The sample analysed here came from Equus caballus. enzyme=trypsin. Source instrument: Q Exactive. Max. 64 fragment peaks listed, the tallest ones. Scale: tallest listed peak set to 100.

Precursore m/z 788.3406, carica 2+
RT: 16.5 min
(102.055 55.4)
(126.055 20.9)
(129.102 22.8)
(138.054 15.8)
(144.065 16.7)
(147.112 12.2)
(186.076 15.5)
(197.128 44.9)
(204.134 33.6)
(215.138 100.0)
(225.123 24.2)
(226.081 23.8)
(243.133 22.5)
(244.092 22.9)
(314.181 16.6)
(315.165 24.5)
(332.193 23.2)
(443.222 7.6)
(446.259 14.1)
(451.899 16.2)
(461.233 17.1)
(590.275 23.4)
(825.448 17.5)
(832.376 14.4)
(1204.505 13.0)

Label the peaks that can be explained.
m/z 147.112: y1+ +K
m/z 204.134: y2+ +G
m/z 332.193: y3+ +Q
m/z 461.233: y4+ +E
m/z 590.275: y5+ +E
m/z 832.376: y7+ +NQ
m/z 1204.505: y10+ +NEE
m/z 243.133: b2+ +EL
m/z 129.102: y1-H2O+
m/z 314.181: y3-H2O+
m/z 315.165: y3-NH3+
m/z 443.222: y4-H2O+
m/z 225.123: b2-H2O+
m/z 102.055: a1+
m/z 215.138: a2+
m/z 226.081: int(EN-H2O)
m/z 244.092: int(EN)

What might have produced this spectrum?
#1 ELENEENQEEQGK: almost certain

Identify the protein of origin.
Family with sequence similarity 114 member A1 (FAM114A1, A0A9L0SXF6), residues 345 to 357.

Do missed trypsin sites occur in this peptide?
None present.

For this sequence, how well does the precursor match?
The theoretical value, m/z 788.3421, yields a relative error of -1.9 ppm.

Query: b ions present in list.
b2.